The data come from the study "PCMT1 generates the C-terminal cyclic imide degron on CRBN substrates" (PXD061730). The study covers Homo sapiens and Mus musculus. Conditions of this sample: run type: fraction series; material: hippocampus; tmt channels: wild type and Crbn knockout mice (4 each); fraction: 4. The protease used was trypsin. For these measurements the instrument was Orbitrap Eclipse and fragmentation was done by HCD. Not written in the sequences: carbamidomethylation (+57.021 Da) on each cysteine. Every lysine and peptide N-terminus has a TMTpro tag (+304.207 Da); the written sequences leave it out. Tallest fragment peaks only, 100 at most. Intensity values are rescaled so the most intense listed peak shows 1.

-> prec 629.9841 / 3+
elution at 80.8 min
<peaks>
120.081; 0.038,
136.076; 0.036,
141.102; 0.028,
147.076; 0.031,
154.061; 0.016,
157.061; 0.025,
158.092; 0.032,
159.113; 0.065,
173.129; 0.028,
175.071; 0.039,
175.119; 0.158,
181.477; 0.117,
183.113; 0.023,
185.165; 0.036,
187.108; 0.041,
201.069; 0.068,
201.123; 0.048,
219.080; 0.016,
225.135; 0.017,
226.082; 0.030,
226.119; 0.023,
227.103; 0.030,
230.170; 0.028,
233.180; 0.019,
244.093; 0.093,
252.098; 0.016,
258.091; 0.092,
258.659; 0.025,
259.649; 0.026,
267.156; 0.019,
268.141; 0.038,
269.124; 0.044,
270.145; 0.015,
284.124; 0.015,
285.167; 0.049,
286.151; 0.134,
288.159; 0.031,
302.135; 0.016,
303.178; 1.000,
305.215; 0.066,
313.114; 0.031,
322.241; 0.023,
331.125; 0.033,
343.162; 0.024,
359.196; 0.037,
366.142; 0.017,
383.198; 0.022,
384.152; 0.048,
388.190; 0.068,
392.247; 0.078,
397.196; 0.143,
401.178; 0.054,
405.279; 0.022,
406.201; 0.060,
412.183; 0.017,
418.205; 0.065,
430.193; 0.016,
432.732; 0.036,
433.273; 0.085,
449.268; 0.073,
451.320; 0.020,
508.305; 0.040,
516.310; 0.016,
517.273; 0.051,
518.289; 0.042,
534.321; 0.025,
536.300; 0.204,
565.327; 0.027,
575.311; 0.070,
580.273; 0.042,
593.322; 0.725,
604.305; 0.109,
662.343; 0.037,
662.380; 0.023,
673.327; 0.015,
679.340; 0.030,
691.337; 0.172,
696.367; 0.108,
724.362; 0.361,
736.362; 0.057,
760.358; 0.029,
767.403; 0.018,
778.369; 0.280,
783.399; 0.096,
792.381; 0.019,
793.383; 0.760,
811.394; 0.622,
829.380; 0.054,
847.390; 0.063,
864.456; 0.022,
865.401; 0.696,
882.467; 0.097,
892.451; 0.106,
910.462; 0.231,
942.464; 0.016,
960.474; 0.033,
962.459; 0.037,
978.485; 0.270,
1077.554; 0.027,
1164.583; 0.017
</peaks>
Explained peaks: y1 +R at 175.119, y2 +Q at 303.178, y3 +D at 418.205, y4 +V at 517.273, y5 +S at 604.305, y6 +S at 691.337, y7 +S at 778.369, y8 +S at 865.401, y9 +I at 978.485, y10 +V at 1077.554, y11 +S at 1164.583, b1 +S at 392.247, b2 +G at 449.268, b3 +S at 536.300, b4 +G at 593.322, b5 +M at 724.362, b6 +S at 811.394, b7 +V at 910.462, y1-NH3 at 158.092, y2-H2O at 285.167, y2-NH3 at 286.151, y3-NH3 at 401.178, y6-H2O at 673.327, y7-H2O at 760.358, y8-H2O at 847.390, y9-H2O at 960.474, b3-H2O at 518.289, b4-H2O at 575.311, b6-H2O at 793.383, b7-H2O at 892.451, a3 at 508.305, a4 at 565.327, a5 at 696.367, a6 at 783.399, a7 at 882.467, int(SS-CO) at 147.076, int(SS-H2O) at 157.061, int(SV-CO) at 159.113, int(IS-CO) at 173.129, int(SS) at 175.071, int(IS-H2O) at 183.113, int(SV) at 187.108, int(MS-H2O) at 201.069, int(IS) at 201.123, int(MS) at 219.080, int(DQ) at 244.093, int(SVD-H2O) at 284.124, int(SVD) at 302.135, int(VDQ) at 343.162, int(SVDQ) at 430.193, intact tag at 305.215
Peptide candidates: {"SGSGMSVISSSSVDQR": "99%"}
Modifications: only the fixed ones
Molecular formula: C69[13C]7H131N21[15N]2O30S
Theoretical neutral mass: 1886.9328 Da
Backbone bonds with an ion: 15 of 15
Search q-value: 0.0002
Species: Mus musculus
Precursor neutral mass: 1886.930 Da
Stretches of unproven order: none